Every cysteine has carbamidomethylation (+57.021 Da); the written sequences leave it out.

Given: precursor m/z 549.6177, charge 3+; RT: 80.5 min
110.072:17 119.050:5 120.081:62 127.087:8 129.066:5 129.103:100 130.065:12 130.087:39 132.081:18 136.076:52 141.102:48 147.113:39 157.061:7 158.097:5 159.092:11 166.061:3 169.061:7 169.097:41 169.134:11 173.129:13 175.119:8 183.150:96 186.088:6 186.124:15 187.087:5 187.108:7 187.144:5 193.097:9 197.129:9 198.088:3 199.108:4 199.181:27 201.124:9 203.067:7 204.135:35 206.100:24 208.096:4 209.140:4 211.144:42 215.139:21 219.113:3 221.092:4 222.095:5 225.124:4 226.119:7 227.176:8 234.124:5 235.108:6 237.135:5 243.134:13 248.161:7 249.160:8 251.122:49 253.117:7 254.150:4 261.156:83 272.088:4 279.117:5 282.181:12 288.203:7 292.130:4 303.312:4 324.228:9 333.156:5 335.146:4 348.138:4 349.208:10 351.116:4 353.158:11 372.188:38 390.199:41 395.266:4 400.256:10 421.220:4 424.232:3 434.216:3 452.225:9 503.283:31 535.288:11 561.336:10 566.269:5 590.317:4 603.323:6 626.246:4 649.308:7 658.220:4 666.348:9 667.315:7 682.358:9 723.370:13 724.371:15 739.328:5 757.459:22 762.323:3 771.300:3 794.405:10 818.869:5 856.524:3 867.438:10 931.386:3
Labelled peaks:
147.113 y1
248.161 y2
349.208 y3
535.288 y4
682.358 y5
867.438 y7
353.158 b3
452.225 b4
566.269 b5
667.315 b6
129.103 y1-18
130.087 y1-17
198.088 b2-18
335.146 b3-18
649.308 b6-18
424.232 a4
110.072 imm(H)
120.081 imm(F)
159.092 imm(W)
Shortlist:
1. SQHVNTLGQFWTTK - 0.99
Modified residues: none
Formula: C74H111N21O22
Precursor mass error: +6.1 ppm
Bonds covered: 10 of 13
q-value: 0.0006
Protein: Short-chain dehydrogenase/reductase 3 (Dhrs3, O88876)
Location: 143-156
Order not fixed by the main ion series: S1-H3, G8-Q9

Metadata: The sample is from Mus musculus. Experimental condition: strain: C57BL/6J; material: isolated lung alveolar type 2 cells; genotype: wild type (WT/CreERT). Protease for the digest: trypsin. Mass spectrometer: Q Exactive HF. Fragmentation method: HCD.